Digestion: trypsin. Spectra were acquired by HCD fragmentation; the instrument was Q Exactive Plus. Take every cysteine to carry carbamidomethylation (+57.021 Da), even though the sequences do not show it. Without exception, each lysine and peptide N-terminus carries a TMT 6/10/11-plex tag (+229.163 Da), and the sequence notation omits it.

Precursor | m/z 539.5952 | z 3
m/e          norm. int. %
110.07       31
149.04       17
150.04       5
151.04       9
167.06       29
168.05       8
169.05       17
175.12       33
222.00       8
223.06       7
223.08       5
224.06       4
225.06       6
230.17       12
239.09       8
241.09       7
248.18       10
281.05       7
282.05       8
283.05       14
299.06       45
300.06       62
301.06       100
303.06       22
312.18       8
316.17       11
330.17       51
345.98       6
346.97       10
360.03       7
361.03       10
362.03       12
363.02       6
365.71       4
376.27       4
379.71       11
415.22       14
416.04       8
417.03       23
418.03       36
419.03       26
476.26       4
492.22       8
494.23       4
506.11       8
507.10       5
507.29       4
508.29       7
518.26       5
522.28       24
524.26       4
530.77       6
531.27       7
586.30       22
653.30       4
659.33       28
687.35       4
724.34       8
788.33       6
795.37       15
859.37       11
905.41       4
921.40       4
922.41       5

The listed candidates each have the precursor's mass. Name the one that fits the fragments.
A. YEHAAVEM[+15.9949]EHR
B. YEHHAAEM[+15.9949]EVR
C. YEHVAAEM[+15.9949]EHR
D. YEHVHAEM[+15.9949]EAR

C = YEHVAAEM[+15.9949]EHR.

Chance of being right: 0.99
Labelled peaks: 330.17 -> b3(2+); 175.12 -> y1; 110.07 -> imm(H); 659.33 -> b3; 522.28 -> b2; 795.37 -> y7-CH4SO; 415.22 -> b5(2+); 230.17 -> whole tag; 379.71 -> b4(2+); 859.37 -> y7; 312.18 -> y2; 724.34 -> y6-CH4SO; 788.33 -> y6; 518.26 -> precursor-CH4SO(3+); 653.30 -> b9(2+); 524.26 -> y4-CH4SO